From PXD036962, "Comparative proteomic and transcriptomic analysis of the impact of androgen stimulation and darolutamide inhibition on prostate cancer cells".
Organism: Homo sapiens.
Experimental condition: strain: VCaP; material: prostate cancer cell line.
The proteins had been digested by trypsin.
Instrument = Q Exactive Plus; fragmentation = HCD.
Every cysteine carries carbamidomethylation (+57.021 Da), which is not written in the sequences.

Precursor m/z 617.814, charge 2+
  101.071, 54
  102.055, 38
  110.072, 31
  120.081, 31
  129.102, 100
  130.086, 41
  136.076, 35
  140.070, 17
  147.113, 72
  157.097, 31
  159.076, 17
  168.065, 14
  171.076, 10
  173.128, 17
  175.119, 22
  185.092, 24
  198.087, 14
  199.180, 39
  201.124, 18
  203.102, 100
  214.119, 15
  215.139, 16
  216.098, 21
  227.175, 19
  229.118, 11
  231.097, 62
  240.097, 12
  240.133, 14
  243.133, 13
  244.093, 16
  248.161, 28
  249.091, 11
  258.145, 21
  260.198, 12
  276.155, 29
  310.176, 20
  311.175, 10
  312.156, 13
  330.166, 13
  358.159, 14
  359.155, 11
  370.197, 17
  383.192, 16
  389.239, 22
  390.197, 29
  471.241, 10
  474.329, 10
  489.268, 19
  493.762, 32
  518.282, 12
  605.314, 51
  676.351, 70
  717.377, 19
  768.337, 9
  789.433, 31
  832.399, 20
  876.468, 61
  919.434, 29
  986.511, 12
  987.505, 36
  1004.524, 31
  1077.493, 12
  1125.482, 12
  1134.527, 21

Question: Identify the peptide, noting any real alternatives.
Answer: {"TEQSLASELEK": 0.99}

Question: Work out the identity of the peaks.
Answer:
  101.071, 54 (imm. Q)
  102.055, 38 (imm. E)
  110.072, 31 (?)
  120.081, 31 (?)
  129.102, 100 (y1-H2O+)
  130.086, 41 (y1-NH3+)
  136.076, 35 (?)
  140.070, 17 (?)
  147.113, 72 (y1+)
  157.097, 31 (?)
  159.076, 17 (int. AS)
  168.065, 14 (?)
  171.076, 10 (?)
  173.128, 17 (int. SL-CO)
  175.119, 22 (?)
  185.092, 24 (?)
  198.087, 14 (int. QS-H2O)
  199.180, 39 (?)
  201.124, 18 (int. SL)
  203.102, 100 (a2+)
  214.119, 15 (?)
  215.139, 16 (int. EL-CO)
  216.098, 21 (int. QS)
  227.175, 19 (?)
  229.118, 11 (?)
  231.097, 62 (b2+)
  240.097, 12 (?)
  240.133, 14 (?)
  243.133, 13 (int. EL)
  244.093, 16 (?)
  248.161, 28 (?)
  249.091, 11 (?)
  258.145, 21 (y2-H2O+)
  260.198, 12 (?)
  276.155, 29 (y2+)
  310.176, 20 (?)
  311.175, 10 (?)
  312.156, 13 (?)
  330.166, 13 (y6-NH3++)
  358.159, 14 (?)
  359.155, 11 (b3+)
  370.197, 17 (?)
  383.192, 16 (?)
  389.239, 22 (y3+)
  390.197, 29 (?)
  471.241, 10 (?)
  474.329, 10 (?)
  489.268, 19 (?)
  493.762, 32 (y9-H2O++)
  518.282, 12 (y4+)
  605.314, 51 (y5+)
  676.351, 70 (y6+)
  717.377, 19 (?)
  768.337, 9 (?)
  789.433, 31 (y7+)
  832.399, 20 (?)
  876.468, 61 (y8+)
  919.434, 29 (?)
  986.511, 12 (y9-H2O+)
  987.505, 36 (y9-NH3+)
  1004.524, 31 (y9+)
  1077.493, 12 (?)
  1125.482, 12 (?)
  1134.527, 21 (?)

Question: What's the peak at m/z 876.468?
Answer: At m/z 876.468 the ion is y8+, which denotes the last 8 residues (SLASELEK), charge 1+.

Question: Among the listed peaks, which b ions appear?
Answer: b2 and b3.

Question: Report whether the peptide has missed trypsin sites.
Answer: There are none.

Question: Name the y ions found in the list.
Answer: y1, y2, y3, y4, y5, y6, y7, y8 and y9.